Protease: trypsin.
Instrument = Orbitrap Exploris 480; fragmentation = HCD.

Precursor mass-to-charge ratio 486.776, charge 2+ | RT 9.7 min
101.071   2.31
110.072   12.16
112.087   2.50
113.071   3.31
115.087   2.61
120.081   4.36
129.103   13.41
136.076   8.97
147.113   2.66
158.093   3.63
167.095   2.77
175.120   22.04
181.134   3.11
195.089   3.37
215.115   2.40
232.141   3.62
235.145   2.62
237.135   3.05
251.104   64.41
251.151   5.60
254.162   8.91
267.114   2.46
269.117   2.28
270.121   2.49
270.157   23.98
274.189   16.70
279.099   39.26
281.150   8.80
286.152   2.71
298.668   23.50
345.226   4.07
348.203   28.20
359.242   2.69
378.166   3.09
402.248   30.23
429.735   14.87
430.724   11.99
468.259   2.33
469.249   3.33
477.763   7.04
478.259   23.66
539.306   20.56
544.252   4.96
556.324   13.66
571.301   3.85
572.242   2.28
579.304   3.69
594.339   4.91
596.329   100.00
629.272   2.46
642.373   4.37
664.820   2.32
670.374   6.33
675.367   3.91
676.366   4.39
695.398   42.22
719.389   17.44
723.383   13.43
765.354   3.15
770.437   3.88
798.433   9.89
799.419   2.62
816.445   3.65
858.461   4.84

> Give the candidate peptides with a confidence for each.
PRYPGVQR - 0.95

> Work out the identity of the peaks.
402.248 y3; 478.259 parent-NH3²⁺; 175.120 y1; 719.389 y6; 429.735 y7-NH3²⁺; 556.324 y5; 798.433 b7; 136.076 Y immonium; 254.162 b2; 477.763 parent-H2O²⁺; 670.374 b6; 858.461 y7-NH3; 642.373 a6; 770.437 a7; 571.301 b5; 158.093 y1-NH3; 237.135 b2-NH3; 286.152 b5²⁺; 112.087 R-NH3 immonium; 101.071 Q immonium

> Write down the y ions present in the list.
y1, y3, y5 and y6.

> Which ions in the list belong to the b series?
b2, b5, b6 and b7.